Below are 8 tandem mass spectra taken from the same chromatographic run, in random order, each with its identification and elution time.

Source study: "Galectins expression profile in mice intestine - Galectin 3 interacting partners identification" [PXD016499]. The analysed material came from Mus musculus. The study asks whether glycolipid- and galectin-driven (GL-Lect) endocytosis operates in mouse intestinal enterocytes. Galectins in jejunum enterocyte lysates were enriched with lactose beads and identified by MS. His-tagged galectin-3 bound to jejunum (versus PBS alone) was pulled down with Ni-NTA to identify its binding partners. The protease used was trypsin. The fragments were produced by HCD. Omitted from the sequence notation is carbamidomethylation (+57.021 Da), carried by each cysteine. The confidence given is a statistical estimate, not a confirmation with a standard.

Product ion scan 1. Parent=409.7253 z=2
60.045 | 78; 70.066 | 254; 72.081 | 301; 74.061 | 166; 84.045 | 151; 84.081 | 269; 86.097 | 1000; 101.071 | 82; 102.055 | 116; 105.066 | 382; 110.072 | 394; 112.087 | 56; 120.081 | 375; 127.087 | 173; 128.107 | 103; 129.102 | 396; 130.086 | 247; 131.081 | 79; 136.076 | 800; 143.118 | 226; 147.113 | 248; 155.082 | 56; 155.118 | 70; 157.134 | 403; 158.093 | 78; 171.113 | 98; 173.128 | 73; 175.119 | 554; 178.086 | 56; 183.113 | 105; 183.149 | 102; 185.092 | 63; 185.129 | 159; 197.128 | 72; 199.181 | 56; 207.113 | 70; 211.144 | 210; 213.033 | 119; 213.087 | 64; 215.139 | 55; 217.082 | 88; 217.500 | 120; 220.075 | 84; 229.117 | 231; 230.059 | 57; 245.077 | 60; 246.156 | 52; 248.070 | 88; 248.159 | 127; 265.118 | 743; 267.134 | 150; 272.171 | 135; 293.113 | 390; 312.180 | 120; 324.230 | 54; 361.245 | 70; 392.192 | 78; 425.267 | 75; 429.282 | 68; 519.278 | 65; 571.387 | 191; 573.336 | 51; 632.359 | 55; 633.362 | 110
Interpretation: SCPLLTK
Chance of being right: 90%
Peak assignments: 60.05 (a1) | 70.07 (immonium P) | 74.06 (immonium T) | 84.08 (immonium K-NH3) | 86.10 (immonium L/I) | 129.10 (y1-H2O) | 130.09 (y1-NH3) | 147.11 (y1) | 220.08 (a2) | 230.06 (b2-H2O) | 248.07 (b2) | 248.16 (y2) | 324.23 (PLL internal) | 361.25 (y3) | 571.39 (y5)
Retention time: 32.2 min

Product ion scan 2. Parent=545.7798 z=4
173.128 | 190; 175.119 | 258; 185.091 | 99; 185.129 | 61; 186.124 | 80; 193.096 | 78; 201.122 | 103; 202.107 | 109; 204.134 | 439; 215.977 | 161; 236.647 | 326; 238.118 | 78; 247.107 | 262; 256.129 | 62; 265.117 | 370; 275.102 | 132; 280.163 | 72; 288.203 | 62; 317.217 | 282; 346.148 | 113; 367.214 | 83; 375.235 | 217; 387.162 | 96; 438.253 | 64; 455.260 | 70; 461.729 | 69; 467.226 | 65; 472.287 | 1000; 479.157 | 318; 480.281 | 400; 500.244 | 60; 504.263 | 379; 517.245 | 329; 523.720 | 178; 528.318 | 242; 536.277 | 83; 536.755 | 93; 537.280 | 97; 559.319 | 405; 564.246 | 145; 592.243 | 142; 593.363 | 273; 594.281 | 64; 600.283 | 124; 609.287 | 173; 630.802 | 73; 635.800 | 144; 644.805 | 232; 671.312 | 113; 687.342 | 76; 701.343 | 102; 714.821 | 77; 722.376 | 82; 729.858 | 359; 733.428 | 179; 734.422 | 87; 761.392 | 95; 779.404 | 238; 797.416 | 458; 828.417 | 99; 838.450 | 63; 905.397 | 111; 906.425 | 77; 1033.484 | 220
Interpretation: TVEHGFPHQPSALGYSPSLR
Chance of being right: 99%
Peak assignments: 173.13 (a2) | 175.12 (y1) | 185.09 (PS internal) | 185.13 (AL internal) | 201.12 (b2) | 236.65 (y4 2+) | 238.12 (PSA-H2O internal) | 256.13 (PSA internal) | 280.16 (y5 2+) | 288.20 (y2) | 375.24 (y3) | 455.26 (y4-NH3) | 467.23 (b4) | 472.29 (y4) | 517.25 (b9 2+) | 559.32 (y5) | 600.28 (b11-H2O 2+) | 609.29 (b11 2+) | 635.80 (b12-H2O 2+) | 644.81 (b12 2+) | 671.31 (b6) | 701.34 (b13 2+) | 722.38 (y6) | 729.86 (b14 2+) | 761.39 (y7-H2O) | 779.40 (y7) | 1033.48 (b9)
Retention time: 54.7 min

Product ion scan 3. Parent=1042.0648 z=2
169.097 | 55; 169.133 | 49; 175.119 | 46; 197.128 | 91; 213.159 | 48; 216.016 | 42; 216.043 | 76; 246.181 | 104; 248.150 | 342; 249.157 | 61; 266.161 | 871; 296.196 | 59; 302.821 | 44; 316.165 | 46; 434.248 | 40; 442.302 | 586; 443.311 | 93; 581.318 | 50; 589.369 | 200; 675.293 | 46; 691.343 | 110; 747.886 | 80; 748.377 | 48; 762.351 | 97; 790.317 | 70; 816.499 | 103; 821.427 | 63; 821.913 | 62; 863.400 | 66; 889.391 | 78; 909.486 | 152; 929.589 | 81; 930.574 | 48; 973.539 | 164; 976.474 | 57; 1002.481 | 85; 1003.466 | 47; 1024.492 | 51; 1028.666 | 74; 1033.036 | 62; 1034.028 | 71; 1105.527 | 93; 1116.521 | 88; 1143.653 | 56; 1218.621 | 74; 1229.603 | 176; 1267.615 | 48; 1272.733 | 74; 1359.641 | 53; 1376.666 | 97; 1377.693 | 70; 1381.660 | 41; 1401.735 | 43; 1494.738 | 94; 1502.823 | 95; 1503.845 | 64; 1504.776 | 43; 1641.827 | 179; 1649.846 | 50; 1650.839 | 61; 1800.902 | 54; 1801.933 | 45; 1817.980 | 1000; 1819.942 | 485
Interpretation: HKPAFTEEDVLNIFPVVK
Chance of being right: 99%
Peak assignments: 169.10 (PA internal) | 169.13 (PV-CO internal) | 197.13 (PV internal) | 213.16 (VL internal) | 246.18 (y2) | 248.15 (b2-H2O) | 266.16 (b2) | 296.20 (PVV internal) | 316.17 (PAF internal) | 434.25 (b4) | 442.30 (y4) | 581.32 (b5) | 589.37 (y5) | 691.34 (b12 2+) | 747.89 (b13 2+) | 816.50 (y7) | 821.43 (b14 2+) | 909.49 (y16 2+) | 929.59 (y8) | 973.54 (y17 2+) | 1028.67 (y9) | 1267.62 (b11) | 1272.73 (y11) | 1381.66 (b12) | 1401.74 (y12) | 1494.74 (b13) | 1502.82 (y13) | 1641.83 (b14) | 1649.85 (y14) | 1650.84 (y14 iso1) | 1817.98 (y16) | 1819.94 (b16-H2O)
Retention time: 86.8 min

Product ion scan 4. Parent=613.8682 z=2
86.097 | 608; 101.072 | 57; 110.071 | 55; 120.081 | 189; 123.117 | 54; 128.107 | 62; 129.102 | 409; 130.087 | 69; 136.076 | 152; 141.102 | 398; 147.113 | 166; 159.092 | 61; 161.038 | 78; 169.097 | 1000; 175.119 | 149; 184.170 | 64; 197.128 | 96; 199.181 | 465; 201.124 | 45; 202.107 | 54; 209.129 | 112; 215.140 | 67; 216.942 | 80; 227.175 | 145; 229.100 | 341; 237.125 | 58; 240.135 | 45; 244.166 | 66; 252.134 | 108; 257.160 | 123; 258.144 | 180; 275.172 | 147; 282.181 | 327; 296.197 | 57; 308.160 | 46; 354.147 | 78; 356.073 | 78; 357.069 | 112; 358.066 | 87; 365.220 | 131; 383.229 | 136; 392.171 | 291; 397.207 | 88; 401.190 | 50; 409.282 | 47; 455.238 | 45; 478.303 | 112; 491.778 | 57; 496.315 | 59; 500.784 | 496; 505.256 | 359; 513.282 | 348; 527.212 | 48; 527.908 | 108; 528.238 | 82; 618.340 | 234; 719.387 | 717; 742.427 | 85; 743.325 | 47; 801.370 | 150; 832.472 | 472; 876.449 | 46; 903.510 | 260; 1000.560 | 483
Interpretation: LLPAITILGCR
Chance of being right: 99%
Peak assignments: 86.10 (immonium L/I) | 141.10 (PA-CO internal) | 169.10 (PA internal) | 175.12 (y1) | 197.13 (IT-H2O internal) | 199.18 (a2) | 215.14 (IT internal) | 227.18 (b2) | 282.18 (LPA internal) | 383.23 (PAIT internal) | 392.17 (y3) | 491.78 (y9-H2O 2+) | 496.32 (PAITI internal) | 500.78 (y9 2+) | 505.26 (y4) | 618.34 (y5) | 719.39 (y6) | 832.47 (y7) | 903.51 (y8) | 1000.56 (y9)
Retention time: 92.0 min

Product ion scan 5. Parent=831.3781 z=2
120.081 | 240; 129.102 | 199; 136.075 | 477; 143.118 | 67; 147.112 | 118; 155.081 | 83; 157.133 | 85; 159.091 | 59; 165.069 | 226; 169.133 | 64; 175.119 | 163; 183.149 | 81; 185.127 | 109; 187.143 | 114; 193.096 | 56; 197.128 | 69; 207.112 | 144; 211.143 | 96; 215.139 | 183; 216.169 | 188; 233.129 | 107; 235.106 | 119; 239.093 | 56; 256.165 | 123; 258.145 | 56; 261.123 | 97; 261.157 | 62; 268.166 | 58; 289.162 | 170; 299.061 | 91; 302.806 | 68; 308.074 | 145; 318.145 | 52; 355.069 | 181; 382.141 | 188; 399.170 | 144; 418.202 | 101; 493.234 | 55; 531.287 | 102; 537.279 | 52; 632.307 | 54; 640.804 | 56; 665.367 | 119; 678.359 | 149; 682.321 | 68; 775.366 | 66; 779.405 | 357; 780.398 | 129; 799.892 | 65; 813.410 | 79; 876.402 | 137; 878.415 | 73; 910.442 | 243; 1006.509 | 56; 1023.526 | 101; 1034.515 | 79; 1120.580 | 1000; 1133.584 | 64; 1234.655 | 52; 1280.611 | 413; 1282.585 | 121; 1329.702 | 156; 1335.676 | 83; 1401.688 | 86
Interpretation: AYM[+15.9949]CPLMTFIEGGR
Chance of being right: 99%
Peak assignments: 120.08 (immonium F) | 136.08 (immonium Y) | 175.12 (y1) | 183.15 (PL-CO internal) | 207.11 (a2) | 211.14 (PL internal) | 235.11 (b2) | 261.16 (FI internal) | 289.16 (y3) | 308.07 (M[+15.9949]C internal) | 318.15 (b3-CH4SO) | 382.14 (b3) | 418.20 (y4) | 531.29 (y5) | 640.80 (y11 2+) | 678.36 (y6) | 779.41 (y7) | 910.44 (y8) | 1006.51 (y9-NH3) | 1023.53 (y9) | 1120.58 (y10) | 1280.61 (y11)
Retention time: 98.3 min

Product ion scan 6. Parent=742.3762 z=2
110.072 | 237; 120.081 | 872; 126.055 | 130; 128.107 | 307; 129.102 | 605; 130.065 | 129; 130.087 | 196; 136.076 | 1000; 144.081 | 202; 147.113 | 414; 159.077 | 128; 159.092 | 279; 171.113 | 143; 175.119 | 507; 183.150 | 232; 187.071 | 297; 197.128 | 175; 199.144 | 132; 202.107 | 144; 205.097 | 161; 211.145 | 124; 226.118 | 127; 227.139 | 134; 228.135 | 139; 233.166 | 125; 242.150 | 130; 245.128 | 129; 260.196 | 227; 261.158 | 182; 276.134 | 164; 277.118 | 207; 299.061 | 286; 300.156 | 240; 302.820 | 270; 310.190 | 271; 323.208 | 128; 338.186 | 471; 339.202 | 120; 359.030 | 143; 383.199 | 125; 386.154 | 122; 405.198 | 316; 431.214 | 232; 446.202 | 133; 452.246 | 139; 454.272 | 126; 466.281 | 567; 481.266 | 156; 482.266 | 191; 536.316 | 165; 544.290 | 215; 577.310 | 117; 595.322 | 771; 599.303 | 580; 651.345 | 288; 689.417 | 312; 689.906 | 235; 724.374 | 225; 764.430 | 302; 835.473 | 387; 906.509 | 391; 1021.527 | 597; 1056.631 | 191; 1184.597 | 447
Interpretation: GEIYDAAIDLFTR
Chance of being right: 99%
Peak assignments: 120.08 (immonium F) | 136.08 (immonium Y) | 159.08 (a2) | 175.12 (y1) | 187.07 (b2) | 300.16 (b3) | 536.32 (y4) | 651.35 (y5) | 764.43 (y6) | 835.47 (y7) | 906.51 (y8) | 1021.53 (y9) | 1184.60 (y10)
Retention time: 104.0 min

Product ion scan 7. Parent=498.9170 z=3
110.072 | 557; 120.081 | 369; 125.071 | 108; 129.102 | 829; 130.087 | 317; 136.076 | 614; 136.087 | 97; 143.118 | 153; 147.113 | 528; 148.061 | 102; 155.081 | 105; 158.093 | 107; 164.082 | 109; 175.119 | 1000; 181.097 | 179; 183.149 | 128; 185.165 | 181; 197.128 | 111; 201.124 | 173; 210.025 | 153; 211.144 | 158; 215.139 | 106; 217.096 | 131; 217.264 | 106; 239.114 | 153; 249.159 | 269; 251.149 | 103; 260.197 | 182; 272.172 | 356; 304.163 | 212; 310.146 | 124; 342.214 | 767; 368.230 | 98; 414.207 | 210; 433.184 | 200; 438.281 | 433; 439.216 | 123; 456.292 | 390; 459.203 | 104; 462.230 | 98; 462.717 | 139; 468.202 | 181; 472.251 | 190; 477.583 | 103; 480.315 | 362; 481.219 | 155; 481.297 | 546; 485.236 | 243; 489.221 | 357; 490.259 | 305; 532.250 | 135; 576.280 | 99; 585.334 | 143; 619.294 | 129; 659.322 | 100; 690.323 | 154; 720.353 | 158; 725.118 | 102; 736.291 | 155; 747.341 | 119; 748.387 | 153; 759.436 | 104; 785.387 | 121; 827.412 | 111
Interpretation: REM[+15.9949]VSQYLHTSK
Chance of being right: 99%
Peak assignments: 110.07 (immonium H) | 129.10 (y1-H2O) | 130.09 (y1-NH3) | 136.08 (immonium Y) | 147.11 (y1) | 217.10 (b3 2+) | 310.15 (b5 2+) | 433.18 (b3) | 472.25 (y4) | 477.58 (precursor-CH4SO 3+) | 532.25 (b4) | 585.33 (y5) | 619.29 (b5) | 747.34 (b6) | 748.39 (y6)
Retention time: 26.5 min

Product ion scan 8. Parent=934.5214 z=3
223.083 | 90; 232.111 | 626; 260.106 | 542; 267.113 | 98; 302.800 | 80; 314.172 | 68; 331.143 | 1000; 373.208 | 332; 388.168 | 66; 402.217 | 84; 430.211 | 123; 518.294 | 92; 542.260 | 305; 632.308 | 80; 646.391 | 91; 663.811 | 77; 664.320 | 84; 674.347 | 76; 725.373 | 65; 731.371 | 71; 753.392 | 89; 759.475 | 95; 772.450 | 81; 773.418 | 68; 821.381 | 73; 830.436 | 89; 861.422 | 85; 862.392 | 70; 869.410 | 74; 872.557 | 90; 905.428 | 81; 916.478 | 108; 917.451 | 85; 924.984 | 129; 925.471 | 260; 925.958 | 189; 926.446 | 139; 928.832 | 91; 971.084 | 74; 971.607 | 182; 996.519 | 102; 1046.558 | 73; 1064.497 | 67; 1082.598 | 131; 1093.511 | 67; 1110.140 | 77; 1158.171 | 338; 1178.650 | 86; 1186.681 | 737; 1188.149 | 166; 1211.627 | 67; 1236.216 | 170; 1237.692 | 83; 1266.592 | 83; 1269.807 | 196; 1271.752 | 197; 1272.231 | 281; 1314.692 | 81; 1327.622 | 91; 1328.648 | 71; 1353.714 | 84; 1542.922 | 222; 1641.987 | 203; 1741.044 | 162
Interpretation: CVAVGPGGYTVVVCIGQIVLLKDQKK
Chance of being right: 99%
Peak assignments: 232.11 (a2) | 260.11 (b2) | 331.14 (b3) | 402.22 (a4) | 430.21 (b4) | 518.29 (y4) | 646.39 (y5) | 759.48 (y6) | 872.56 (y7) | 928.83 (precursor-NH3 3+) | 971.08 (y17 2+) | 971.61 (y8) | 1158.17 (y21 2+) | 1186.68 (y22 2+) | 1236.22 (y23 2+) | 1269.81 (y11) | 1542.92 (y13) | 1641.99 (y14) | 1741.04 (y15)
Retention time: 97.0 min